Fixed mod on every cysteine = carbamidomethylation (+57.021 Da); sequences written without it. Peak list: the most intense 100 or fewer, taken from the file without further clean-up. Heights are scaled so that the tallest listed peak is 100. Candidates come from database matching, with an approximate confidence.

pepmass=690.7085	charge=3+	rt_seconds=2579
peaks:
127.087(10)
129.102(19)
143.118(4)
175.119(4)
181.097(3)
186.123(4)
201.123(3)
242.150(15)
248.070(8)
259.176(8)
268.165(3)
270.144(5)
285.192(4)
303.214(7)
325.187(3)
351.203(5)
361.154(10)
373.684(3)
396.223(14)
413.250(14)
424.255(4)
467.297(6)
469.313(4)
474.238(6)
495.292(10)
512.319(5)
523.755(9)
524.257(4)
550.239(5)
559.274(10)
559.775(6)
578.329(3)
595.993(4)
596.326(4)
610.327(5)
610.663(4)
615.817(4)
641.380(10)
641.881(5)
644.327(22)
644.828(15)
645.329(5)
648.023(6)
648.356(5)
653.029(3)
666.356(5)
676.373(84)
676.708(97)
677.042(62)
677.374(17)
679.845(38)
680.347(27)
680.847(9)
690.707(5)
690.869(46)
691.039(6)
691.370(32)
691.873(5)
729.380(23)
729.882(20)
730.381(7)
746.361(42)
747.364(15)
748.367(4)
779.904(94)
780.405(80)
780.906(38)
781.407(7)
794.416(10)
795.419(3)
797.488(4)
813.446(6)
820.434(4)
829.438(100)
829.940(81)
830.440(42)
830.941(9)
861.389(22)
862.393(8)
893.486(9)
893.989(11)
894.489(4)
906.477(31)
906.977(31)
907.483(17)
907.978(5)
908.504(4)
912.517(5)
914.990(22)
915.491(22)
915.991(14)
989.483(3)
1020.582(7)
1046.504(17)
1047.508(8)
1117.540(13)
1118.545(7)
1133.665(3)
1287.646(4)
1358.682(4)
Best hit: AGIK(+43.01)VTVAGLAGKDPVQCSR
Probability: 0.95
Molecular formula: C87H152N28O28S | Monoisotopic mass: 2069.1052 Da | Source protein: Parkinson disease protein 7 (PARK7, Q99497) | Protein positions: 29-48 | Protein's organism: Homo sapiens | Residues the ladder does not order: A1-G2, P15-V16, Q17-S19
Peak annotations: 175.119 y(1), 186.123 internal GK, 201.123 internal VT, 242.150 b(3), 248.070 internal CS, 285.192 internal IK(+43.01), 325.187 internal PVQ, 373.684 y(6)(2+), 396.223 b(4)-17, 413.250 b(4), 495.292 b(5)-17, 512.319 b(5), 523.755 y(9)(2+), 524.257 y(9)(2+) 13C, 550.239 y(4), 559.274 y(10)(2+), 559.775 y(10)(2+) 13C, 610.327 y(17)(3+), 610.663 y(17)(3+) 13C, 615.817 y(11)(2+), 644.327 y(12)(2+), 644.828 y(12)(2+) 13C, 645.329 y(12)(2+) 13C2, 648.023 y(18)(3+), 648.356 y(18)(3+) 13C, 679.845 y(13)(2+), 680.347 y(13)(2+) 13C, 680.847 y(13)(2+) 13C2, 690.707 precursor(3+), 691.039 precursor(3+) 13C, 729.380 y(14)(2+), 729.882 y(14)(2+) 13C, 730.381 y(14)(2+) 13C2, 746.361 y(6), 747.364 y(6) 13C, 748.367 y(6) 13C2, 779.904 y(15)(2+), 780.405 y(15)(2+) 13C, 780.906 y(15)(2+) 13C2, 781.407 y(15)(2+) 13C3, 820.434 y(16)-18(2+), 829.438 y(16)(2+), 829.940 y(16)(2+) 13C, 830.440 y(16)(2+) 13C2, 830.941 y(16)(2+) 13C3, 861.389 y(7), 862.393 y(7) 13C, 906.477 y(17)-17(2+), 906.977 y(17)-17(2+) 13C, 907.483 y(17)-17(2+) 13C2, 907.978 y(17)-17(2+) 13C3, 914.990 y(17)(2+), 915.491 y(17)(2+) 13C, 915.991 y(17)(2+) 13C2, 989.483 y(8), 1046.504 y(9), 1047.508 y(9) 13C, 1117.540 y(10), 1118.545 y(10) 13C, 1287.646 y(12), 1358.682 y(13)

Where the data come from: organism=Homo sapiens. Digest: trypsin. Fragmentation was carried out by HCD.